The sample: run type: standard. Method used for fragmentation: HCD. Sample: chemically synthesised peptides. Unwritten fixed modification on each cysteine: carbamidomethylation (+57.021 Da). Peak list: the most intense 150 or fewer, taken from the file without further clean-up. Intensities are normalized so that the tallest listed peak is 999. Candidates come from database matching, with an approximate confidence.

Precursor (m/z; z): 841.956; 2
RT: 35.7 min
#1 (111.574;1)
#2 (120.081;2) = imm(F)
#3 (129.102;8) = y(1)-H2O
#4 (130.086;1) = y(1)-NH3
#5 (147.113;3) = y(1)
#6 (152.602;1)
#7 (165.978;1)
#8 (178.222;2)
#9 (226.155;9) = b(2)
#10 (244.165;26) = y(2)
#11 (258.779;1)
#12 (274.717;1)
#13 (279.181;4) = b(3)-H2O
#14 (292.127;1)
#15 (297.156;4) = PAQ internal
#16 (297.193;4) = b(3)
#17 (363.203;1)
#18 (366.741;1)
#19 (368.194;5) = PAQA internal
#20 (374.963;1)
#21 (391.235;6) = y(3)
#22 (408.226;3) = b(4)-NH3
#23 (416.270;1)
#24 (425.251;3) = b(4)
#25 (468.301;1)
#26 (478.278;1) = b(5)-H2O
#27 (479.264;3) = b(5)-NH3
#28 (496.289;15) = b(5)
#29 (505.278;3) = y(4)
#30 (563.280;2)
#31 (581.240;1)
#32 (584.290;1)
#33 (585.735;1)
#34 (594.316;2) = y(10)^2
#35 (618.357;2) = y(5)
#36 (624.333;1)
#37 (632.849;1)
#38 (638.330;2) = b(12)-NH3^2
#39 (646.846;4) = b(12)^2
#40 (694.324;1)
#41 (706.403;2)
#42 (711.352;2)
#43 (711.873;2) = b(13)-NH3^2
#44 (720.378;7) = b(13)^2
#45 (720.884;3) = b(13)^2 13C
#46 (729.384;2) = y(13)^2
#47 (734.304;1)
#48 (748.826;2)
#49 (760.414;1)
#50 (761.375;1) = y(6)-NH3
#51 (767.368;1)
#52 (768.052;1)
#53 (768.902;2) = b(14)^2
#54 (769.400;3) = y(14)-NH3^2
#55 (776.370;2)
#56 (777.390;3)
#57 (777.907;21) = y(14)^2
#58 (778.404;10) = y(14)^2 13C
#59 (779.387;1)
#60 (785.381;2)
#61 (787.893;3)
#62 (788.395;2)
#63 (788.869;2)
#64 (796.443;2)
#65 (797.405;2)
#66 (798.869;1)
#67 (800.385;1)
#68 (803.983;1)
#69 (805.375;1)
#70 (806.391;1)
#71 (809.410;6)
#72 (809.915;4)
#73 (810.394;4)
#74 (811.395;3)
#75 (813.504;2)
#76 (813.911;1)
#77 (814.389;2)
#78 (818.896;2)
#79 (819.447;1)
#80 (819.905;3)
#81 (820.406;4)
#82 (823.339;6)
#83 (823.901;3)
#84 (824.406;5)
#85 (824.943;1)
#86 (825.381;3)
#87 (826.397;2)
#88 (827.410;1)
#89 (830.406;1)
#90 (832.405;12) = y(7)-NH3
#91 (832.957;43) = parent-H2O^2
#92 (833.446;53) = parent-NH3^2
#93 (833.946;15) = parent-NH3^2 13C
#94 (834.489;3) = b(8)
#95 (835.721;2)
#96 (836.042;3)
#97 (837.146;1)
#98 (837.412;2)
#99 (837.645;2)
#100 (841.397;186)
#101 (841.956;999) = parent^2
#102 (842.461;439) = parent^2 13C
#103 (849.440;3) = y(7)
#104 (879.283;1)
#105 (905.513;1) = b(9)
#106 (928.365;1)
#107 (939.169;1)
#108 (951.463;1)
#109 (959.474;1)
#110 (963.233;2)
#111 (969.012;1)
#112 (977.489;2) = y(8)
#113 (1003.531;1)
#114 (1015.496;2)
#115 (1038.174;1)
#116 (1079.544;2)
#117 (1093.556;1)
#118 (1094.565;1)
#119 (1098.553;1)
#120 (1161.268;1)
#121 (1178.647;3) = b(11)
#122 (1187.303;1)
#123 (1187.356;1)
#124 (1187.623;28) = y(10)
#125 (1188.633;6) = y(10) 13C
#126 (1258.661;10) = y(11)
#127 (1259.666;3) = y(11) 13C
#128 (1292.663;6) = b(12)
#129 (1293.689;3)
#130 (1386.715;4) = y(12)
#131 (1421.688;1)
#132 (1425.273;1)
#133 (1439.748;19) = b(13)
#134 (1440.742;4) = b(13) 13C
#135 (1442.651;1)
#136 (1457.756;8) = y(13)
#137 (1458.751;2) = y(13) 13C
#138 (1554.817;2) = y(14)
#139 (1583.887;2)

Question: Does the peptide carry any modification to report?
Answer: No, there is none to report.

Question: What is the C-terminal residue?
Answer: Lysine [K].

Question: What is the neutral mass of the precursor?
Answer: Result 1681.897 Da; calc: (m/z − 1.00728) × 2.

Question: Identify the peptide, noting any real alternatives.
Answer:
1. KPAQAPIQACLNFPK | 0.99